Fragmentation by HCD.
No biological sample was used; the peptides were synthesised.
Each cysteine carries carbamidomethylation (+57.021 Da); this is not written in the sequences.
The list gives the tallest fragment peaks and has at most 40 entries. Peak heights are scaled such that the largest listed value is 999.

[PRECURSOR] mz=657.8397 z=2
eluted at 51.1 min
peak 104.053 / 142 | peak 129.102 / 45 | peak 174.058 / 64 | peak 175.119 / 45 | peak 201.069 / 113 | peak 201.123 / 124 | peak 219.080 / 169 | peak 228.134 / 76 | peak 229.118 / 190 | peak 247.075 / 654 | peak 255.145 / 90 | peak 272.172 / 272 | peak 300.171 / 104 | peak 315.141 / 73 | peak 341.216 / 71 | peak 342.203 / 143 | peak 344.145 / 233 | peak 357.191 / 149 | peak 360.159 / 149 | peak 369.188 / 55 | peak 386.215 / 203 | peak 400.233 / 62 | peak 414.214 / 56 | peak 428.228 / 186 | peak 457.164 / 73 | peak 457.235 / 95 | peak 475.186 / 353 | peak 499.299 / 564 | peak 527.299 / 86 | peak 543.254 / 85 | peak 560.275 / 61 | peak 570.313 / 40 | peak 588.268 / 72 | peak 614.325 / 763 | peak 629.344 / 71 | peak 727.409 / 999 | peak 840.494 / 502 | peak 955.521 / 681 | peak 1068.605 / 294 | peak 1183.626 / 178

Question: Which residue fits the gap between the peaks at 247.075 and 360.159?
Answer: The observed gap, 113.084, agrees with the residue mass of leucine or isoleucine (L/I), 113.084.

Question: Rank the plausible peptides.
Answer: MDLDLLDLNPR
Probability correct: 0.99
Also possible: none

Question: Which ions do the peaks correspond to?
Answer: imm M at 104.053; y1 at 175.119; internal DL-CO at 201.123; a2 at 219.080; internal LN at 228.134; internal DL at 229.118; b2 at 247.075; y2-NH3 at 255.145; y2 at 272.172; internal LDL at 342.203; internal DLD at 344.145; b3 at 360.159; y3-NH3 at 369.188; y3 at 386.215; b4 at 475.186; y4 at 499.299; a5 at 560.275; b5 at 588.268; y5 at 614.325; y6 at 727.409; y7 at 840.494; y8 at 955.521; y9 at 1068.605; y10 at 1183.626

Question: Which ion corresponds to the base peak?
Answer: m/z 727.409 is identified as y6, representing the last 6 residues (LDLNPR), charge 1+.

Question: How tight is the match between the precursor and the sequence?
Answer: Error in ppm: -0.1 (calculated m/z 657.8397).

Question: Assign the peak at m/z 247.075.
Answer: The ion observed at m/z 247.075 is b2. It represents the first 2 residues (MD), charge 1+.

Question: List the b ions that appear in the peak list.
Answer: b2, b3, b4 and b5.